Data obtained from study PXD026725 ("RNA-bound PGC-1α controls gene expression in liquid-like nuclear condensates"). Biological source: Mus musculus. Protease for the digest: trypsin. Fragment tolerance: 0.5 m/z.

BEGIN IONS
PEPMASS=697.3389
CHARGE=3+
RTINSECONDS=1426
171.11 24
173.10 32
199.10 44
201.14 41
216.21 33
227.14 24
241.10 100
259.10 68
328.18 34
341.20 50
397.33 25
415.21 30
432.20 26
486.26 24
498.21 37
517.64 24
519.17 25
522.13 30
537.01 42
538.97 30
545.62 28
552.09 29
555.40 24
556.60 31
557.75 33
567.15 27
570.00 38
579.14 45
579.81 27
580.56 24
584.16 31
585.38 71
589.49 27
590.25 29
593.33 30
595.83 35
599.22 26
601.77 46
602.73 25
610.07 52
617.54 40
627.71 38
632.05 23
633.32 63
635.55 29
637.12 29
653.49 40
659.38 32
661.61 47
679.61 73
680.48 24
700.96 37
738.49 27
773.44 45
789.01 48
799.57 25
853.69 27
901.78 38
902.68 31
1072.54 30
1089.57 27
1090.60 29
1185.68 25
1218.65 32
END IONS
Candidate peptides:
  AESPETSAVESTQSTPQKGR: probable, 90%
Modified residues: none
Chemical formula: C84H140N26O36
Intensity explained: 23%
Backbone bonds with an ion: 9 of 19
Stretches of unproven order: A1-E2, S7-V9, S11-Q13, S14-T15, P16-R20
What each peak is: y5 (585.38) | y7 (773.44) | y10 (1089.57) | y10 2+ (545.62) | y11 (1218.65) | y11 2+ (610.07) | y14 2+ (738.49) | y15 2+ (789.01) | y16 2+ (853.69) | y17 3+ (601.77) | b2 (201.14) | a2 (173.10) | a5 (486.26) | y12 2+ or b13 2+ (659.38)